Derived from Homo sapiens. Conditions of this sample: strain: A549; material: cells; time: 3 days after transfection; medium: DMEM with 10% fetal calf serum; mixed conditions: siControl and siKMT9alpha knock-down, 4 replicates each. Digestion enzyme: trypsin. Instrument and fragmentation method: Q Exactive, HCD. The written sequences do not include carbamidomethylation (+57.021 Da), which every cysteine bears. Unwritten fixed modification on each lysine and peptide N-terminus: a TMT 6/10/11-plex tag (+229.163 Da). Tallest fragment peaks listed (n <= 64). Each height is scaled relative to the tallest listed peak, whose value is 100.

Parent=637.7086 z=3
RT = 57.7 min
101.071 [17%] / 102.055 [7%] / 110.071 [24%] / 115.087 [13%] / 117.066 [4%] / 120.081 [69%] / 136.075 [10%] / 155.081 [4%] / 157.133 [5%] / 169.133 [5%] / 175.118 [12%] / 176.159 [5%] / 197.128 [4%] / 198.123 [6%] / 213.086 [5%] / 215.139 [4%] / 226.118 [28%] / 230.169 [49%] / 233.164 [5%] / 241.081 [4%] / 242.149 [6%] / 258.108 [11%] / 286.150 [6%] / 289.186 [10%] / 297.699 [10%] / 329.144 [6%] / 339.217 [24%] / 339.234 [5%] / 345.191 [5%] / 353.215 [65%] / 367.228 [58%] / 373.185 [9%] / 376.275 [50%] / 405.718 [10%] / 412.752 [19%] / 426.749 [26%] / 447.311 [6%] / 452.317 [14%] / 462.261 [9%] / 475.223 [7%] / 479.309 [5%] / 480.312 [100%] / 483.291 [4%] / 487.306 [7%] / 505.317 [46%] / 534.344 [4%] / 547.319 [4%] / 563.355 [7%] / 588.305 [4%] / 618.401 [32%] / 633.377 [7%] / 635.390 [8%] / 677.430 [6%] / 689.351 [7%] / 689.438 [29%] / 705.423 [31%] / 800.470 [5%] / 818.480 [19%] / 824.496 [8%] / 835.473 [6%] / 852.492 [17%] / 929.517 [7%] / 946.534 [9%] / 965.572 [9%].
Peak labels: 101.07 immonium Q | 102.06 immonium E | 110.07 immonium H | 120.08 immonium F | 198.12 internal PQ-CO | 226.12 internal PQ | 230.17 intact tag | 242.15 internal LQ | 258.11 internal QE | 289.19 b(3)++ | 329.14 internal QEA | 339.23 a(1) | 353.22 b(4)++ | 367.23 b(1) | 373.19 internal PQF | 376.28 y(1) | 426.75 b(5)++ | 452.32 a(2) | 480.31 b(2) | 483.29 b(6)++ | 487.31 y(2)-H2O | 505.32 y(2) | 547.32 b(7)++ | 618.40 y(3) | 677.43 a(4) | 689.44 y(4) | 705.42 b(4) | 800.47 y(5)-H2O | 818.48 y(5) | 824.50 a(5) | 852.49 b(5) | 929.52 y(6)-NH3 | 946.53 y(6) | 965.57 b(6)
Putative peptide: HIPQFLQEALEK
Match confidence: 99%
PTMs: only the fixed ones
Precursor error: +0.4 ppm
Bonds covered: 11 of 11
Source protein: General transcription factor 3C polypeptide 4 (GTF3C4, Q9UKN8)
Position in protein: 552-563